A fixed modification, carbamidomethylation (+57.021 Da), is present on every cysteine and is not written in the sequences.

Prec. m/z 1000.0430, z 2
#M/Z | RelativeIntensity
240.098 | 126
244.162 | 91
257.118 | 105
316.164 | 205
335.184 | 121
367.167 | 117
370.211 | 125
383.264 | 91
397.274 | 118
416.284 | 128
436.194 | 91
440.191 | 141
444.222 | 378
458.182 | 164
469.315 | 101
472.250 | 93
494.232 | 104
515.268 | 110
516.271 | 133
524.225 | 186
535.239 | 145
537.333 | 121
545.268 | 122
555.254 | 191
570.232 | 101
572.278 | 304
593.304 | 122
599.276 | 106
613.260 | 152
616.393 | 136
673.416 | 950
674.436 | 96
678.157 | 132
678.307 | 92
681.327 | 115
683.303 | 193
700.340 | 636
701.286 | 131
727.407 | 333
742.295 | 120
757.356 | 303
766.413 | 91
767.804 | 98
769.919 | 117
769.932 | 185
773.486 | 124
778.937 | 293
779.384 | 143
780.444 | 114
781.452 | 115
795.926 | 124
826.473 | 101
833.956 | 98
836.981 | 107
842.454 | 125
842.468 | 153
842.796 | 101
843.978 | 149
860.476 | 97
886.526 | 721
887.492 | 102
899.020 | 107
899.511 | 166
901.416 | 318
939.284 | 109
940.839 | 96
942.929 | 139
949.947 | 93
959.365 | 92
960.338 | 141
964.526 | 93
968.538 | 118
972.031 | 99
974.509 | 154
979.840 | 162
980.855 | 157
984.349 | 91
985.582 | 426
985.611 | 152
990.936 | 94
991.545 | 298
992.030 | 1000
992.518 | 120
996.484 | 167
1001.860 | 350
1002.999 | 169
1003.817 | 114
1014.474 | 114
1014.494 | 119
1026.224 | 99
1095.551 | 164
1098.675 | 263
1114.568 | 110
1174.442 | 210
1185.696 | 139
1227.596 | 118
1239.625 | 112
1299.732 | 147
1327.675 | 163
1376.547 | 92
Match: AMIQQQGGSIVNVGSIVGLK, very high
PTMs: none
Molecular formula: C86H151N25O27S
Theoretical neutral mass: 1998.0932 Da
Precursor neutral mass: 1998.071 Da
Peaks accounted for: {"b3": 316.164, "int. IVGL": 383.264, "y4": 416.284, "b4": 444.222, "b5-NH3": 555.254, "b5": 572.278, "y6": 616.393, "y7": 673.416, "b6-NH3": 683.303, "b6": 700.340, "b7": 757.356, "y16-NH3++": 769.932, "y17-NH3++": 833.956, "y17++": 842.468, "y9": 886.526, "y18++": 899.020, "b9": 901.416, "y19++": 964.526, "y10": 985.611, "prec-NH3++": 991.545, "b10-H2O": 996.484, "b10": 1014.494, "b11-H2O": 1095.551, "y11": 1098.675, "y12": 1185.696, "b12": 1227.596, "y14": 1299.732}
Apparently also in the isolation window: ALGLLCVVTNCGEGMDYK (2+, m/z 1000.45): y5 613.260, b7 727.407, y6 742.295, b8 826.473, y10 1174.442

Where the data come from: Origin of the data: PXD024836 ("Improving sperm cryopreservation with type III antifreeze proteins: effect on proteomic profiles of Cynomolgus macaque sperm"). Sample details: organism: Macaca fascicularis; material: sperm. The proteins were cleaved with trypsin. Recorded on timsTOF Pro.